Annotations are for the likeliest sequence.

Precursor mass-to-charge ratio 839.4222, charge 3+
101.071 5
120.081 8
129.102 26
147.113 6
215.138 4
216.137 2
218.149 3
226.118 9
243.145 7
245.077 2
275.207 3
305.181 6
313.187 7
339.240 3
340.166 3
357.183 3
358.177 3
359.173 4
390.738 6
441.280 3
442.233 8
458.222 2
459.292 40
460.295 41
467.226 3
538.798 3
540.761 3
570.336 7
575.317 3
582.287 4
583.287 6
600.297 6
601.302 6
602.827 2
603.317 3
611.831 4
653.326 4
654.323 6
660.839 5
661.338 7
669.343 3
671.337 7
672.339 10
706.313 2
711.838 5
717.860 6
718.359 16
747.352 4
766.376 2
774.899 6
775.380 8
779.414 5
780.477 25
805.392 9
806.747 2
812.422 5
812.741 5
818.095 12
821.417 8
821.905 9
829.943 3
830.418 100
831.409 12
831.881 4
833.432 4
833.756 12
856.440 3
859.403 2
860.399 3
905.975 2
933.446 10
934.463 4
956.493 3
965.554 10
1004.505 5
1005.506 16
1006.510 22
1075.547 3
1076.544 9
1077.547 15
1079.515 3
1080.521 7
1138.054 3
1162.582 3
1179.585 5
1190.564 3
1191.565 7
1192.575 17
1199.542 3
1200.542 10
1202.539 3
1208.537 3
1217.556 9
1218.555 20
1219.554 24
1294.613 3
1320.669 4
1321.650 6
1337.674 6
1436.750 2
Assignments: y1 at 147.113; y2 at 218.149; y3 at 305.181; y5 at 570.336; y7 at 780.477; y7²⁺ at 390.738; y9 at 965.554; y11²⁺ at 611.831; y12 at 1337.674; y12²⁺ at 669.343; y13 at 1436.750; y15²⁺ at 856.440; y16²⁺ at 905.975; y17²⁺ at 956.493; b2 at 243.145; b6 at 706.313; b7 at 805.392; b8 at 933.446; b8²⁺ at 467.226; b9 at 1080.521; b9²⁺ at 540.761; b10 at 1179.585; b11 at 1294.613; y1-H2O at 129.102; y10-NH3²⁺ at 538.798; y11-H2O²⁺ at 602.827; y11-NH3²⁺ at 603.317; y12-NH3 at 1320.669; b2-NH3 at 226.118; b3-NH3 at 340.166; b8-H2O²⁺ at 458.222; precursor-CH4SO³⁺ at 818.095; precursor-NH3³⁺ at 833.756; int PIK at 339.240; imm(Q) at 101.071; imm(F) at 120.081
Match: KNNTM[Oxidation]TVQFVDEQGQPIKHSAK
How sure: 99%
Modified residues: oxidation on M5 | Theoretical neutral mass: 2515.2489 Da | Precursor mass error: -1.6 ppm | Intensity explained: 28% | Source protein: Uncharacterized protein (Amuc_1569, B2ULK3) | Residues: 116-137 | Precursor neutral mass: 2515.245 Da | Residues the ladder does not order: K1-N2, N3-M5, E12-Q13, G14-Q15, P16-I17, K18-H19
Probably mixed in: ELNKDAPEGFDPSKK (2+, m/z 837.92): y2 at 275.207; y4 at 459.292; b5 at 600.297; b6 at 671.337; y9 at 1004.505; y10 at 1075.547; y11 at 1190.564

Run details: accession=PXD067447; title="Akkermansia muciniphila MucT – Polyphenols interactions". The sample was prepared from Akkermansia muciniphila ATCC BAA-835. Recorded for this sample: strain: MucT (ATCC BAA-835); material: cells; medium: basal medium; treatment: vehicle control; time: 21 h. Digestion: trypsin. MS/MS on Orbitrap Exploris 480, fragmentation by HCD.